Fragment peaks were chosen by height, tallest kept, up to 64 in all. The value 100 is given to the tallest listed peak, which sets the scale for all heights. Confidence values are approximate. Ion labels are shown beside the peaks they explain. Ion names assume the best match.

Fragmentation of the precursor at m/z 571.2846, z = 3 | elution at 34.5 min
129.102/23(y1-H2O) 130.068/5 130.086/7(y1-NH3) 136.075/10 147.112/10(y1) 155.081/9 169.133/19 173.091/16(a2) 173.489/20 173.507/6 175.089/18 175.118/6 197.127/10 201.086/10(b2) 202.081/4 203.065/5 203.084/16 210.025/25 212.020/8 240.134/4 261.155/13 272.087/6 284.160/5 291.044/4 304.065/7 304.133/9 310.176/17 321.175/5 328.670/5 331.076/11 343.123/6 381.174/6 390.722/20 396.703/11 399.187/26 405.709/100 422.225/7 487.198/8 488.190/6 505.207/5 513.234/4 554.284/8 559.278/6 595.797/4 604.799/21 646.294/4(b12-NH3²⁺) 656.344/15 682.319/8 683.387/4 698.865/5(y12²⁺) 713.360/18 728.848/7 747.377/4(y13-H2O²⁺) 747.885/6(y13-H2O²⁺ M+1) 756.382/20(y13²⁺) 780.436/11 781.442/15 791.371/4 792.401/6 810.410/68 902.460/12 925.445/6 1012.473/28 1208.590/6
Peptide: AEDTSEKVEFTAEKK
Certainty: probable
Mods: none
Calculated mass: 1710.8312 Da
Mass error: +0.4 ppm
Explained intensity: 13%
Backbone bonds with an ion: 3 of 14
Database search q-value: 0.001
Organism: Mus musculus
Residues whose order the peaks leave open: A1-E2, T4-K14
Probable co-eluting peptide: MATSNPVSDPGPHTSSK, charge 3, m/z 571.60; its peaks: b2 = 203.084, b3 = 304.133, y3 = 321.175, y4 = 422.225, b5 = 505.207, y5 = 559.278, y8 = 810.410, y12 = 1208.590

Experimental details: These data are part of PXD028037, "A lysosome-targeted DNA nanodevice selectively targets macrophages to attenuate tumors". The sample derives from Mus musculus. The study asks why tumor-associated macrophages cross-present antigens poorly, linking this to hyperactive lysosomal cysteine protease activity, and tests a lysosome-targeted DNA nanodevice (E64-DNA) that inhibits these proteases in mouse tumor models. Proteomics compared whole-cell lysates of M1 and M2 bone marrow-derived macrophages and sorted M1-like and M2-like tumor-associated macrophages. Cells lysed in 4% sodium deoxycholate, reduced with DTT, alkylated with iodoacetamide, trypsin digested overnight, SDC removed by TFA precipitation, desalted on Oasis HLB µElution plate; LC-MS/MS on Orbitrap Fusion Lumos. Protein cleavage by trypsin. The instrument was Orbitrap Fusion Lumos, and the fragmentation method was HCD.